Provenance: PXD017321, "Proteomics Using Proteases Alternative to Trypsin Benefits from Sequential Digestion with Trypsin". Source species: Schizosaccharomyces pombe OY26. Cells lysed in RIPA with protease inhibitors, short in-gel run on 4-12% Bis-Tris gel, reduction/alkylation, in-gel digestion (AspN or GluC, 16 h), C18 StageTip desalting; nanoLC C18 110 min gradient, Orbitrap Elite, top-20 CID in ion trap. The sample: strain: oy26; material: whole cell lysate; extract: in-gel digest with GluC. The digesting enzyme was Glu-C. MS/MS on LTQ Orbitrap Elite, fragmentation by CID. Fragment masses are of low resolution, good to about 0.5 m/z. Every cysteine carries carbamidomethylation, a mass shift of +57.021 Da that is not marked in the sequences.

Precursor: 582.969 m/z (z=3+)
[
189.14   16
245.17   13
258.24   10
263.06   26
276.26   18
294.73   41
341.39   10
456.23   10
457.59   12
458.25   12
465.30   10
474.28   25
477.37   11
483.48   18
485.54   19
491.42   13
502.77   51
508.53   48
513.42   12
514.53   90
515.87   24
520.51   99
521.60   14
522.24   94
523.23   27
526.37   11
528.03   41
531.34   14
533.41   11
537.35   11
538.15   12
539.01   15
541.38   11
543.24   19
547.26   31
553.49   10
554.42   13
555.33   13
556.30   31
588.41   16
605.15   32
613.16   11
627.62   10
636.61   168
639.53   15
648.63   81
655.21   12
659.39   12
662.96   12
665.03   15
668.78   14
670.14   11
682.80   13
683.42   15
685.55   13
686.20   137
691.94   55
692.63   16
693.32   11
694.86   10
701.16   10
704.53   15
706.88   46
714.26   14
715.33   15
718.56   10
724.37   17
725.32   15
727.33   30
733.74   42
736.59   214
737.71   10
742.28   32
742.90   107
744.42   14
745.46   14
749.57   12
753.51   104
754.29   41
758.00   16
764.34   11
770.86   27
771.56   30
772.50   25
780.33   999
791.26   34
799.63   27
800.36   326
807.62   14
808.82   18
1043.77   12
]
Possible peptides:
1. GMSTVDLPKDDAKLKE (prob. 99%)
Chemical formula: C74H127N19O27S | Theoretical neutral mass: 1745.8870 Da | Explained intensity: 53% | Precursor neutral mass: 1745.885 Da | Order not shown by the fragments: G1-M2, S3-V5, D6-L7, P8-D11, A12-K15
Peaks accounted for:
| m/z | ion |
|---|---|
| 294.73 | y5(2+) |
| 520.51 | y14(3+) |
| 522.24 | y9(2+) |
| 636.61 | y11(2+) |
| 686.20 | y12(2+) or b7-H2O |
| 736.59 | y13(2+) or b14(2+) |
| 780.33 | y14(2+) |
| 800.36 | b15(2+) |